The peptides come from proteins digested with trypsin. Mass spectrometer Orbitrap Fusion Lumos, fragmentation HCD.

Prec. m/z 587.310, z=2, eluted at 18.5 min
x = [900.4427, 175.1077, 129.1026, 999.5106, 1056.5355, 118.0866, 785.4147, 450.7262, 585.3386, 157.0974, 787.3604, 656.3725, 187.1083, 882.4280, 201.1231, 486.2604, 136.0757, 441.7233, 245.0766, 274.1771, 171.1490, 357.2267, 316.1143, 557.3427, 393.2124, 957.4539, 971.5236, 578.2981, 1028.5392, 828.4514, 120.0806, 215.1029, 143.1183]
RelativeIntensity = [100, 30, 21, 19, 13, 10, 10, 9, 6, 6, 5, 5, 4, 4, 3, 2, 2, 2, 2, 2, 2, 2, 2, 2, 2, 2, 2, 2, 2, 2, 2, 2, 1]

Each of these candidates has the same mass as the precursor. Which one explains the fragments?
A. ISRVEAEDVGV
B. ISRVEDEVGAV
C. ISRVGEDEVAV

Answer: A

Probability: 99%
Matched peaks:
- 118.0866: y1
- 157.0974: y2-H2O
- 175.1077: y2
- 187.1083: internal DV-CO
- 201.1231: b2
- 215.1029: internal DV
- 245.0766: internal ED
- 274.1771: y3
- 316.1143: internal AED
- 357.2267: b3
- 393.2124: b7²⁺
- 441.7233: b8-H2O²⁺
- 450.7262: b8²⁺
- 557.3427: a5
- 578.2981: prec-H2O²⁺
- 585.3386: b5
- 656.3725: b6
- 785.4147: b7
- 882.4280: b8-H2O
- 900.4427: b8
- 971.5236: a9
- 999.5106: b9
- 1028.5392: a10
- 1056.5355: b10